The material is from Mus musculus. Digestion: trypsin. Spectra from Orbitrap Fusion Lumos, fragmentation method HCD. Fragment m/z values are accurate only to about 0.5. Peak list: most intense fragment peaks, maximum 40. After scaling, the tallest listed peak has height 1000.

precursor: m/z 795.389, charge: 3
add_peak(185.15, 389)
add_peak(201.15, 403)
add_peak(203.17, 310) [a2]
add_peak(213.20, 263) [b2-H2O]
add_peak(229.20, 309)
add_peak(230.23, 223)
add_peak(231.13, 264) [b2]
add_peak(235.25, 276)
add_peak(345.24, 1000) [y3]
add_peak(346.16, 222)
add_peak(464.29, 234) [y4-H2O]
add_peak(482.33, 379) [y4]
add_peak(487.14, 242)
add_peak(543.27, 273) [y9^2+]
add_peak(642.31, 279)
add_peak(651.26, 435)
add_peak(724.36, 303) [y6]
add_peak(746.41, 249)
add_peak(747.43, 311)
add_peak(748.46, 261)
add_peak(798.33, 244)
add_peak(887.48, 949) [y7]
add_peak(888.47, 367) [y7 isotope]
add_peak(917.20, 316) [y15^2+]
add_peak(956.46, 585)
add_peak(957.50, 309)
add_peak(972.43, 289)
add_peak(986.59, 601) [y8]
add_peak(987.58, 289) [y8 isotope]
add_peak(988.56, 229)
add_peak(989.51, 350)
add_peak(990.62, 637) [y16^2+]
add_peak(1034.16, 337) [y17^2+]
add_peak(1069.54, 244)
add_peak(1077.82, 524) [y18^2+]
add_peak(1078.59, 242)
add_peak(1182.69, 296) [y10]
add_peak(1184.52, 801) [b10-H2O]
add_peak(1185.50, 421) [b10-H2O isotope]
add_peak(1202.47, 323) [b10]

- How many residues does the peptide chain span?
  Its length is 20 residues.

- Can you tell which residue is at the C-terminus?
  Lysine, written K.

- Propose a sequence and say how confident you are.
  ETSSFSYREDPVVYEIHPTK
Estimated probability: 0.99

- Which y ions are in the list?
  y3, y4, y6, y7, y8, y9, y10, y15, y16, y17 and y18.

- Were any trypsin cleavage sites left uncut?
  Yes, 1: after R8.

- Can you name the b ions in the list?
  b2 and b10.